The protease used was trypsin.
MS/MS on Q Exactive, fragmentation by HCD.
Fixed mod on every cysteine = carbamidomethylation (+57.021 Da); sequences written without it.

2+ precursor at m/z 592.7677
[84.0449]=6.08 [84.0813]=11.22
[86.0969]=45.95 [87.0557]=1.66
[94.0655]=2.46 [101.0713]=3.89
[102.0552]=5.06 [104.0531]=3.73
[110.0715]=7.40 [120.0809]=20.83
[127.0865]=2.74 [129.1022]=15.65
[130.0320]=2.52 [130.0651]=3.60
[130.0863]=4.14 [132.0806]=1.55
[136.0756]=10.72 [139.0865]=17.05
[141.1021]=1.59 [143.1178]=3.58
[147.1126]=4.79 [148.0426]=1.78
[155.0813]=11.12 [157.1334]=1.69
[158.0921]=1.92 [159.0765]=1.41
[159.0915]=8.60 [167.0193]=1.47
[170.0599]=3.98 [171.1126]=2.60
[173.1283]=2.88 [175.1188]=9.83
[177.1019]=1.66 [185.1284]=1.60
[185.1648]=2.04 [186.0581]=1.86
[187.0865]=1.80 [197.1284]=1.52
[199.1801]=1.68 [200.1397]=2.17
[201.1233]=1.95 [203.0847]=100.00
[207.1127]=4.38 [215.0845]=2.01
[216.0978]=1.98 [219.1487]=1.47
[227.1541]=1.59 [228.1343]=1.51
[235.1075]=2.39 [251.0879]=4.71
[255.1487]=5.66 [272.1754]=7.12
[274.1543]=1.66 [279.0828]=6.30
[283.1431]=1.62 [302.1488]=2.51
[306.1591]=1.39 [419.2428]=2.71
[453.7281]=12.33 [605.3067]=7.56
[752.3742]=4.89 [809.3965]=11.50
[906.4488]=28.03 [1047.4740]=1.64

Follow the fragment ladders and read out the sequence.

The precursor's neutral mass is 1183.521 Da, given m/z 592.7677 and charge 2+.

In the y series, reading runs from the C-terminus and begins at water plus a proton (19.018):
y1 175.1188: +156.1010 = R
y2 306.1591: +131.0403 = M
y3 419.2428: +113.0837 = L/I
y(n) 605.3067: +186.0639 = a gap, perhaps W, or A + D, or E + G
y(n) 752.3742: +147.0675 = F
y(n) 809.3965: +57.0223 = G
y(n) 906.4488: +97.0523 = P
End of the y ladder to MH+: 278.08 = a gap, perhaps D + Y, or M + M(+15.99)

Together the steps give [278.08 Da]PGF[186.0639 Da]LMR, with each open stretch written as its mass. Mass does not tell L from I, so L stands for either.

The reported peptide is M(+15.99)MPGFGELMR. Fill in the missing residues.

The gap of 278.08 is M(+15.99)M, calculated 278.076.
The gap of 186.0639 is GE, calculated 186.064.
The whole peptide comes to 1183.519 Da, against 1183.521 measured.

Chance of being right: 0.85
Other contenders: MM(+15.99)PGFGELMR [0.10]
Ions assigned under the best match: 84.0449: imm. E-H2O; 86.0969: imm. L/I; 102.0552: imm. E; 104.0531: imm. M; 120.0809: imm. F; 158.0921: y1-NH3; 175.1188: y1; 215.0845: b2-CH4SO; 251.0879: a2; 279.0828: b2; 302.1488: PGF internal; 306.1591: y2; 419.2428: y3; 453.7281: y8²⁺; 605.3067: y5; 752.3742: y6; 809.3965: y7; 906.4488: y8